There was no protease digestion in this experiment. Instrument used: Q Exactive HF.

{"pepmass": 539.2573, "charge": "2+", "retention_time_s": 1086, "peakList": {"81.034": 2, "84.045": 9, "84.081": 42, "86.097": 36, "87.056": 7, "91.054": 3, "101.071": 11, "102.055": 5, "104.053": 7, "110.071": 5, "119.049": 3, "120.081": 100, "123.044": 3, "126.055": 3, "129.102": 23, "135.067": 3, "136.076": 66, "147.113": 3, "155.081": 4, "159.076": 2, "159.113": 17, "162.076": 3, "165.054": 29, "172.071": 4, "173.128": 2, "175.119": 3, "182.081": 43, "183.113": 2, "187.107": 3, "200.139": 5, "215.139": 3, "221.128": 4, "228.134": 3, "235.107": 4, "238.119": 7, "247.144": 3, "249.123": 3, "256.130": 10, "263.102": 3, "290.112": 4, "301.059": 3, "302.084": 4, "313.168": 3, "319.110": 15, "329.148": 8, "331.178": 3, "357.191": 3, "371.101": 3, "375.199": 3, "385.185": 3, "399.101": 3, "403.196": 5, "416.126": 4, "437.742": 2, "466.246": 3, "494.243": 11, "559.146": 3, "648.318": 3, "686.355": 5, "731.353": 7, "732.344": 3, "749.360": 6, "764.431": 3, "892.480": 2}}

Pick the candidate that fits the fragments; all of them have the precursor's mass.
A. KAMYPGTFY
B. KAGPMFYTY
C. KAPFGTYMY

(A)
Ion matches (b and y): 7 for A, 2 for B and 2 for C.

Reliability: very high, 99%
Identified fragments: imm. F (120.081), imm. Y (136.076), y1 (182.081), imm. K-NH3 (84.081), b4 (494.243), internal-PGT (256.130), y2 (329.148), b7-H2O (731.353), internal-PGT-H2O (238.119), imm. M (104.053), b7 (749.360), b2 (200.139), internal-PGTF (403.196), internal-TF-CO (221.128), internal-PG (155.081), b3 (331.178), a4 (466.246), b6 (648.318), internal-TF (249.123), b7-NH3 (732.344), b3-H2O (313.168), internal-GT (159.076), b2-NH3 (183.113)